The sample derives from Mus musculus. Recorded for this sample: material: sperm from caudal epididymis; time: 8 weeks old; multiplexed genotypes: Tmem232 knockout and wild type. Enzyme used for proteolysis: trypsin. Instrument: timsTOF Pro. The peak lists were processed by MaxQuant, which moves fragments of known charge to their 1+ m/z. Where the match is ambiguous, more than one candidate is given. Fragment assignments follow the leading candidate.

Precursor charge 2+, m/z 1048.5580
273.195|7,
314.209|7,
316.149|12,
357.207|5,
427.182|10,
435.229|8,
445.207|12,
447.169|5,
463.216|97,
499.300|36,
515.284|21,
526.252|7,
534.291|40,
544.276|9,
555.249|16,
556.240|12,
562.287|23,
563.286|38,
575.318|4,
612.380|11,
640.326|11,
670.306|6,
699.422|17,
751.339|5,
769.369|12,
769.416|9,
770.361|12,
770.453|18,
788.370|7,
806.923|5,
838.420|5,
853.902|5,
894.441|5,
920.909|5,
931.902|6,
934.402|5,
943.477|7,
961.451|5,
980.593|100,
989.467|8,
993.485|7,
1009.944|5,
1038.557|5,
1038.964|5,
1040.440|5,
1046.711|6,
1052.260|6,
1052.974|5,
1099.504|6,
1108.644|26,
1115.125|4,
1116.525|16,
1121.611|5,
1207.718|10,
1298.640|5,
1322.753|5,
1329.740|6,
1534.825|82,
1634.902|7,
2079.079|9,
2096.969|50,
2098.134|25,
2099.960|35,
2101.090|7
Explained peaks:
  499.30 y5
  612.38 y6
  699.42 y7
  770.45 y8
  980.59 y10
  1108.64 y11
  1207.72 y12
  1322.75 y13
  1534.83 y15
  463.22 b4
  562.29 b5
  1116.53 b10
  445.21 b4-H2O
  544.28 b5-H2O
  1099.50 b10-NH3
  534.29 a5
  316.15 int. VTD
  427.18 int. DVPD
Possible sequences:
1. FVTDVPDDVQPIASLPGVAR, 99%
PTMs: none; Chemical formula: C94H150N24O30; Monoisotopic mass: 2095.0950 Da; Bonds covered: 10 of 19; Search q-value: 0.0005; Protein match: Delta-aminolevulinic acid dehydratase (Alad, P10518); Precursor neutral mass: 2095.101 Da; Residues whose order the peaks leave open: F1-D4, P6-D7, P11-I12, P16-R20